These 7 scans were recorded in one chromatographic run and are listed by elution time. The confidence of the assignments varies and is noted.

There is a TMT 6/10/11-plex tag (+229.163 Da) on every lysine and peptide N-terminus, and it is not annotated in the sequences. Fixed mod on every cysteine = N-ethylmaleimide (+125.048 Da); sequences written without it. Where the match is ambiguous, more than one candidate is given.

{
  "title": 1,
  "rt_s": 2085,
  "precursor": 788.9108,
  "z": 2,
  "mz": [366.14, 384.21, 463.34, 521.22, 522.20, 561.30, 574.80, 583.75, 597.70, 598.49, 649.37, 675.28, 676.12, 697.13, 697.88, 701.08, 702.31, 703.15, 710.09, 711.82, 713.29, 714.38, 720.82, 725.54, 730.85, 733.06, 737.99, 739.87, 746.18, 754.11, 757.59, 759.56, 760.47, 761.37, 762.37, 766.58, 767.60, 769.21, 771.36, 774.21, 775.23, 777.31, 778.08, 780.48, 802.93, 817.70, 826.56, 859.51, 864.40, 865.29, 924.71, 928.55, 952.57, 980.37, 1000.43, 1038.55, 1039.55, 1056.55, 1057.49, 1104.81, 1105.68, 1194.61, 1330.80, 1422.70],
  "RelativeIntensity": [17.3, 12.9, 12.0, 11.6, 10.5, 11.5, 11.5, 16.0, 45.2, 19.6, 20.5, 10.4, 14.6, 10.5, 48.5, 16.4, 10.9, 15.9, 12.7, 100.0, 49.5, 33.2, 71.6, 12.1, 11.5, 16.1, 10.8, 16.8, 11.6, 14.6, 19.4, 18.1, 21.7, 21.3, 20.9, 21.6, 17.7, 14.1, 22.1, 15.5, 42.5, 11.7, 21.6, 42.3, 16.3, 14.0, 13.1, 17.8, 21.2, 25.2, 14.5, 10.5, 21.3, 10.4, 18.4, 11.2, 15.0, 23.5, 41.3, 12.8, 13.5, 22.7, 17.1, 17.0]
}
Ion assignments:
711.82: b10++
713.29: b5
597.70: b9++
1056.55: b8
864.40: y6
366.14: y2-H2O
826.56: b6
384.21: y2
521.22: y3
1038.55: b8-H2O
Peptide candidates:
* AVVVDITEHCH: 90%
Modifications: only the fixed ones; Formula: C66[13C]4H110N17[15N]O21S; Monoisotopic mass: 1575.7918 Da; Mass error: +9.7 ppm; Bonds covered: 5 of 10; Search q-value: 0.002

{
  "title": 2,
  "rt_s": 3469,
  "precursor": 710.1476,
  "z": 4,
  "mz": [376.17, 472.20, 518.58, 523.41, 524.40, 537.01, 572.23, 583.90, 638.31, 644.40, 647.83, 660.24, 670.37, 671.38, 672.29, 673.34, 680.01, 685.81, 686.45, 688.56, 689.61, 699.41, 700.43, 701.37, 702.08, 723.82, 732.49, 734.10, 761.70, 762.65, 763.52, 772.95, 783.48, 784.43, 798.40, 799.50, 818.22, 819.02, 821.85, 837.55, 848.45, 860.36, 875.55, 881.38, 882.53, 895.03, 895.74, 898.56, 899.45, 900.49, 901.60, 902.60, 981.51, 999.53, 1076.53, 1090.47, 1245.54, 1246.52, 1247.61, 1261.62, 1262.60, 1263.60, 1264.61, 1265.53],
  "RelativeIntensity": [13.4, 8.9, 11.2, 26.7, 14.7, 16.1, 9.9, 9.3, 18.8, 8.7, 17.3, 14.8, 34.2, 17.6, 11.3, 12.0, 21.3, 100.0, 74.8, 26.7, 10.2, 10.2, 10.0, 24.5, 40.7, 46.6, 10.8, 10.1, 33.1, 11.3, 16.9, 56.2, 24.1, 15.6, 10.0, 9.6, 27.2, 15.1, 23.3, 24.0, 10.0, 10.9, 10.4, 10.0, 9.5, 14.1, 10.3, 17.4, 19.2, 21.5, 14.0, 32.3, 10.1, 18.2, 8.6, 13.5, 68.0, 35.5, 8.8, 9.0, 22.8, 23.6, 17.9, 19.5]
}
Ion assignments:
685.81: b14+++
723.82: b15+++
670.37: y3
761.70: y8++
818.22: y9++
523.41: y2
783.48: y4
837.55: b11++
671.38: y3 M+1
898.56: y5
784.43: y4 M+1
1090.47: b8
376.17: y1
860.36: b6
644.40: b4
Peptide candidates:
* TSPESETELIKEHDLFFK: 99%
Modifications: only the fixed ones; Formula: C121[13C]12H208N25[15N]3O39; Monoisotopic mass: 2836.5467 Da; Mass error: +5.1 ppm; Bonds covered: 11 of 17; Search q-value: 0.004

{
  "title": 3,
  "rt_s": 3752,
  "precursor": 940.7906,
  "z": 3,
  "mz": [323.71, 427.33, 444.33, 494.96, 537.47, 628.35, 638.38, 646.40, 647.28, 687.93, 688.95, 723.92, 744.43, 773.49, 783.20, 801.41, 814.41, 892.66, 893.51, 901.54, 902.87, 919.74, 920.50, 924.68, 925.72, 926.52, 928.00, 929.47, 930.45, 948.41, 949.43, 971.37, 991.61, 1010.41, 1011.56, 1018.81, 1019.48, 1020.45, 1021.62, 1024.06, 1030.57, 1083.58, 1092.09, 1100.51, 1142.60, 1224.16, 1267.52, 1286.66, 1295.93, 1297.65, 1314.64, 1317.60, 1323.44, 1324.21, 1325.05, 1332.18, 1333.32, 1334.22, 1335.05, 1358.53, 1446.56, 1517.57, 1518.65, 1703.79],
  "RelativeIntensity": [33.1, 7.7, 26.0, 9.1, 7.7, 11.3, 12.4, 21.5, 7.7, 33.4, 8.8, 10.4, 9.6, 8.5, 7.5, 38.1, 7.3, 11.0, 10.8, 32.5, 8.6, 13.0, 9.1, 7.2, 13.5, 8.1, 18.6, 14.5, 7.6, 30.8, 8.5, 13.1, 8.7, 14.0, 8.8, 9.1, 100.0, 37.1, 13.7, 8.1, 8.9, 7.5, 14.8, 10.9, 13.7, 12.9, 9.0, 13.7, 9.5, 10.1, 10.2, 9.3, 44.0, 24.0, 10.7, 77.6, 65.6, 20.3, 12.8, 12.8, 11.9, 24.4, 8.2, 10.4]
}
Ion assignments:
1019.48: b7
1323.44: b21++
801.41: b5
1020.45: b7 M+1
687.93: y11++
323.71: y5++
901.54: y15++
948.41: b6
444.33: y3
1517.57: b12
646.40: y5
928.00: y16-H2O++
1092.09: y18++
1010.41: y17++
1142.60: y19++
1286.66: y10-NH3
1224.16: y20++
638.38: b4
1446.56: b11
628.35: y5-H2O
1100.51: y9-NH3
723.92: b11++
1703.79: b13
1314.64: b21-H2O++
1317.60: b10
494.96: y8++
1267.52: y21++
1030.57: b16++
949.43: b6 M+1
1518.65: b12 M+1
537.47: b3
427.33: y3-NH3
647.28: y5 M+1
Peptide candidates:
* GSYTYFAPSNEAWENLDSDIRR: 99%
Modifications: only the fixed ones; Formula: C122[13C]4H183N32[15N]O41; Monoisotopic mass: 2819.3354 Da; Mass error: +5.2 ppm; Bonds covered: 16 of 21; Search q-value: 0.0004

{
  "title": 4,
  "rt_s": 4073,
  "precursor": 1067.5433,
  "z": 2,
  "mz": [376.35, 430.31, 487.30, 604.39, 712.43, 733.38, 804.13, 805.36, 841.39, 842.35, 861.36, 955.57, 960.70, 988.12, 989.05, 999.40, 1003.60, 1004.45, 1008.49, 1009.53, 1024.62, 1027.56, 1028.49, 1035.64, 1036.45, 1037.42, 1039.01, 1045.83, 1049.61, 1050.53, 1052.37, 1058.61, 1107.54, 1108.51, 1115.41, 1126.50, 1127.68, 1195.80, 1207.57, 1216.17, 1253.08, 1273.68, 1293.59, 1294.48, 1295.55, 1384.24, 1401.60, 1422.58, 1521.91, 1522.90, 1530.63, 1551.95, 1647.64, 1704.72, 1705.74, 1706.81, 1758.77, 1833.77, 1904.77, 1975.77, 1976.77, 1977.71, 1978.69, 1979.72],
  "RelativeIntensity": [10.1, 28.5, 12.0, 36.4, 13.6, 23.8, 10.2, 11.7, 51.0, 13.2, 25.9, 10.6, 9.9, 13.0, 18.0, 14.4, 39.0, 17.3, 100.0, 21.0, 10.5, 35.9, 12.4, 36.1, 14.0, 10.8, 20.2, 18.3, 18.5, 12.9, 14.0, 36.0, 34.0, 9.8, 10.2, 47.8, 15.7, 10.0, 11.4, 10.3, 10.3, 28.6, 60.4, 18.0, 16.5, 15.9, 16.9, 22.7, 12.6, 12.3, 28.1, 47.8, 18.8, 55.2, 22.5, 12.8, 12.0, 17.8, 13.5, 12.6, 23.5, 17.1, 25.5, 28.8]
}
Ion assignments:
1008.49: y5
1293.59: y7
1704.72: y11
841.39: b6
1126.50: b8
604.39: y2
1058.61: prec-H2O++
1027.56: b7
1107.54: y6
1273.68: b9
430.31: b2
1530.63: b11
861.36: y4
733.38: y3
1422.58: y8
1705.74: y11 M+1
1647.64: y10
1294.48: y7 M+1
1833.77: y12
1401.60: b10
1127.68: b8 M+1
712.43: b5
842.35: b6 M+1
1028.49: b7 M+1
1758.77: b12
487.30: b3
376.35: y1
Peptide candidates:
* AEGPQEWVFQECK: 99%
Modifications: only the fixed ones; Formula: C91[13C]8H146N20[15N]2O28S; Monoisotopic mass: 2133.0607 Da; Mass error: +5.3 ppm; Bonds covered: 11 of 12; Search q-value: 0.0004

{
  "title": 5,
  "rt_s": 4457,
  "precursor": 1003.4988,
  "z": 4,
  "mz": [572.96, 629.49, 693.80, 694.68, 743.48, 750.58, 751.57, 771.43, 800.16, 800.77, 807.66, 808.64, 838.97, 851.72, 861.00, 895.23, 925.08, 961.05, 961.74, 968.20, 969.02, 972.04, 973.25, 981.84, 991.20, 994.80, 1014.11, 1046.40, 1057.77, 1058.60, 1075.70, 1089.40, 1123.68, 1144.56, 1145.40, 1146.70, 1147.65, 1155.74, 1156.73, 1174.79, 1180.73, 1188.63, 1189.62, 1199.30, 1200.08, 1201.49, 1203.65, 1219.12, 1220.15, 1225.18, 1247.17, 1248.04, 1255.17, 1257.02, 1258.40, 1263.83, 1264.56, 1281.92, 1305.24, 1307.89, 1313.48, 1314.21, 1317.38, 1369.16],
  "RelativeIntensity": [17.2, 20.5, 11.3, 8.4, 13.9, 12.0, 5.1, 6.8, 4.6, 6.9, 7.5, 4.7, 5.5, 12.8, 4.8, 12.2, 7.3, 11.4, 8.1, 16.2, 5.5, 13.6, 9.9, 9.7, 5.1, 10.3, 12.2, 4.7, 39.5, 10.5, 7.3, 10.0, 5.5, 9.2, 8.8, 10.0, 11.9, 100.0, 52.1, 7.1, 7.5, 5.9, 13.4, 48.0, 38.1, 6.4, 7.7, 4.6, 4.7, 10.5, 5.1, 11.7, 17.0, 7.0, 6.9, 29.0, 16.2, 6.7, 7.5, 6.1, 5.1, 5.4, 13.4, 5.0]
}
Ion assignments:
1155.74: y20++
1199.30: y21++
1057.77: y18++
1263.83: y22++
629.49: b11++
572.96: b10++
1014.11: y17++
750.58: y12++
1146.70: y20-H2O++ or y31-H2O+++
1144.56: b10
Peptide candidates:
* GGDPGDEMGVLEVESPVSPDDSLPEKADGTVNSPR: 60%

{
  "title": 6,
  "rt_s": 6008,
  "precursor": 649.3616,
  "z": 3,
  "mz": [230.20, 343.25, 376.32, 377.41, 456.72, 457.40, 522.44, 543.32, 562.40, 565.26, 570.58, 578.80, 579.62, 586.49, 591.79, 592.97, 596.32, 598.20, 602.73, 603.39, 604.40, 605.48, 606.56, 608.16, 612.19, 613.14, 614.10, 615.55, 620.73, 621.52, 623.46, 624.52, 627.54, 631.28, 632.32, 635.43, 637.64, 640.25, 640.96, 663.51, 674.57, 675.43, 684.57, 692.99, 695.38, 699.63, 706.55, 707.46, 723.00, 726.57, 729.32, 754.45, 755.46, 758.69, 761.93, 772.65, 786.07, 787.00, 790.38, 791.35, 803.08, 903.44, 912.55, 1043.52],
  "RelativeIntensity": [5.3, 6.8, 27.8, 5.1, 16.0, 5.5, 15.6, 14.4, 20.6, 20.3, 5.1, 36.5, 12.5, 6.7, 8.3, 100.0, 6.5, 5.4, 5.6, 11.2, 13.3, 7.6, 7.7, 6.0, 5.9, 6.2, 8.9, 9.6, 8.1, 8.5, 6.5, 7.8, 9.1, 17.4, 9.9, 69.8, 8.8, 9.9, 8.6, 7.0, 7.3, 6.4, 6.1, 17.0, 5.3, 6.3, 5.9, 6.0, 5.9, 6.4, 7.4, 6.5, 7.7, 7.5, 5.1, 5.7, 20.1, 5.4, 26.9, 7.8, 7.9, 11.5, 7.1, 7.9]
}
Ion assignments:
578.80: b9++
376.32: y1
790.38: y3
562.40: y2
786.07: b11++
692.99: b10++
456.72: b7++
522.44: b8++
903.44: y4
640.25: b4
1043.52: b8
791.35: y3 M+1
912.55: b7
343.25: b1
377.41: y1 M+1
Peptide candidates:
* LPLSSNAMLCWK: 90%
Modifications: only the fixed ones; Formula: C83[13C]8H146N18[15N]2O22S2; Monoisotopic mass: 1945.0571 Da; Mass error: +3.0 ppm; Bonds covered: 7 of 11; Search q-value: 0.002

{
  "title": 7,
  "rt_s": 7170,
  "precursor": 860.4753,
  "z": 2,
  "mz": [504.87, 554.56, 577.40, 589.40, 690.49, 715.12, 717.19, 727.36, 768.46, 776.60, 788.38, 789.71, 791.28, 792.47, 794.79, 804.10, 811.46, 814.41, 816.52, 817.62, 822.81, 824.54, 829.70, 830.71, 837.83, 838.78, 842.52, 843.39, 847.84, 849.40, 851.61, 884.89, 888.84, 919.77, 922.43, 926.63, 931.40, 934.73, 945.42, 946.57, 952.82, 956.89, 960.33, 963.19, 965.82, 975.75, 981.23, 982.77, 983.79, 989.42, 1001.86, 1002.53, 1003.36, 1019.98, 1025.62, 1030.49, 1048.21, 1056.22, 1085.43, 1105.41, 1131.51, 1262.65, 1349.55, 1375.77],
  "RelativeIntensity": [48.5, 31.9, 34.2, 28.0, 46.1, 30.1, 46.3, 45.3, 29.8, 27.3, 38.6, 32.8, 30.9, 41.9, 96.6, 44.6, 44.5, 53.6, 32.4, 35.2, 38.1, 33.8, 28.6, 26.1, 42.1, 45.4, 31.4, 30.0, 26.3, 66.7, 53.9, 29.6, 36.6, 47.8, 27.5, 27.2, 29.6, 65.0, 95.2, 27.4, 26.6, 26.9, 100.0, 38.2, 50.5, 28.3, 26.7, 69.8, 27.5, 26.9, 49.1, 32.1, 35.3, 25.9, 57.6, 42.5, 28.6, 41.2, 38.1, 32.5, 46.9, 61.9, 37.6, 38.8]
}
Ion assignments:
1262.65: y11
851.61: prec-H2O++
1131.51: y10
690.49: b4
1030.49: y9
1375.77: y12
1349.55: b10
1105.41: b8
816.52: y7
791.28: b5
589.40: b3
Peptide candidates:
* DLMTTLSNMLPVR: 90%
Modifications: only the fixed ones; Formula: C71[13C]4H131N18[15N]O22S2; Monoisotopic mass: 1718.9262 Da; Mass error: +5.7 ppm; Bonds covered: 8 of 12; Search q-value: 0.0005

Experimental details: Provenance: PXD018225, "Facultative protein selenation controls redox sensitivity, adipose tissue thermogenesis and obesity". Sampled organism(s): Mus musculus. Digestion of the proteins employed trypsin. Acquired on LTQ Orbitrap Velos with CID. Fragment m/z values are accurate only to about 0.5.